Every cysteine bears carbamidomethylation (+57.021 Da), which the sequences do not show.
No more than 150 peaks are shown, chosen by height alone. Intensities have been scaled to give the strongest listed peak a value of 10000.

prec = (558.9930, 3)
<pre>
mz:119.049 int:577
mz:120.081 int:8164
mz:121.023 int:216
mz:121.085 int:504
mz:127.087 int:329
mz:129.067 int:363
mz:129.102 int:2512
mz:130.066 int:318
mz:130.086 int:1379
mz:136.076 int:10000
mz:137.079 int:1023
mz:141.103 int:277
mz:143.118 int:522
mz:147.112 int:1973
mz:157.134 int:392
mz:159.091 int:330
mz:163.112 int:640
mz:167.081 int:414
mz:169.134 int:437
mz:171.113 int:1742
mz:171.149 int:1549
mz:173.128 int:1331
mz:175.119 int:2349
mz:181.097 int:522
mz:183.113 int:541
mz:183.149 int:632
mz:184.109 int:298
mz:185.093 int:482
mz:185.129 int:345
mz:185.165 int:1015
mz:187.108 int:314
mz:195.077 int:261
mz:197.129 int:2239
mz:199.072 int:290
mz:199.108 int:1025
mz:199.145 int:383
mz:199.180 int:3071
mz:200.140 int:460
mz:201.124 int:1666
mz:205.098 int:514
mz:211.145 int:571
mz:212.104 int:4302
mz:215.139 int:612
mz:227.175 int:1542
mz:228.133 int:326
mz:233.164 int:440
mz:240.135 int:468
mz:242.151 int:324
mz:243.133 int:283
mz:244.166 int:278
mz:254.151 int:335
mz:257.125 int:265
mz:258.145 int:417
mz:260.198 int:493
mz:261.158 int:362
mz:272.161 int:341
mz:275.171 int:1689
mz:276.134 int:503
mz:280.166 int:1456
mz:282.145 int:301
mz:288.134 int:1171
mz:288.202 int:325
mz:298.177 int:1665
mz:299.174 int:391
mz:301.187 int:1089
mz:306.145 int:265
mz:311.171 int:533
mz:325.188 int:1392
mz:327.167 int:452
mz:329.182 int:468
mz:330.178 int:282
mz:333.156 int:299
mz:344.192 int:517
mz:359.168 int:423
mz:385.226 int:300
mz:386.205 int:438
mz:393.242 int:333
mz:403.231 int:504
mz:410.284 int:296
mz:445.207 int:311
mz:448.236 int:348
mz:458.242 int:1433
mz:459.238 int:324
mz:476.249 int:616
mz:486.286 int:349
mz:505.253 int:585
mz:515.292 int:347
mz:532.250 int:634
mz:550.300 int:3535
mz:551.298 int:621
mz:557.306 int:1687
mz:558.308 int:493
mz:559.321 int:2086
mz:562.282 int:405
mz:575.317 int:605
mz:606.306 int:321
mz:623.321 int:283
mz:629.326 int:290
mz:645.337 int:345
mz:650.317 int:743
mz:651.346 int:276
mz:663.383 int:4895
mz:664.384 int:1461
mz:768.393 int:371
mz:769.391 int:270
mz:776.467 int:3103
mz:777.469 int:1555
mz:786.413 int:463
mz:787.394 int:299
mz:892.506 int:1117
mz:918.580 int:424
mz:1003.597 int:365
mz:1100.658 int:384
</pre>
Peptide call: FGTVAVPNILLFQGAK
Match confidence: confident, 99%
Elemental formula: C80H127N19O20
Calculated mass: 1673.9505 Da
Precursor error: +4.0 ppm
Intensity explained: 43%
Species: Homo sapiens
Stretches of unproven order: F1-G2, V4-A5, G14-A15
Assignments:
mz,ion
120.081,imm. F
663.383,y6
550.300,y5
776.467,y7
129.102,y1-H2O
147.112,y1
275.171,y3
557.306,b6-H2O
201.124,y2-NH3
777.469,y7 13C
664.384,y6 13C
458.242,b5-H2O
325.188,internal-PNI
130.086,y1-NH3
288.134,b3-H2O
551.298,y5 13C
476.249,b5
575.317,b6
311.171,internal-VPN
205.098,b2
121.085,imm. F 13C
403.231,y4
558.308,b6-H2O 13C
329.182,internal-GTVA
786.413,b8
200.140,y2-H2O
386.205,y4-NH3
258.145,y3-NH3
1100.658,y10
768.393,b8-H2O
1003.597,y9
272.161,internal-TVA
254.151,internal-TVA-H2O
333.156,internal-FQG
769.391,b8-H2O 13C
257.125,internal-QGA
306.145,b3

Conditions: The origin of the sample is Homo sapiens. Conditions of this sample: material: cell line; strain: OVCAR3. Peptides were produced with trypsin as the protease. Which fragmentation method? HCD.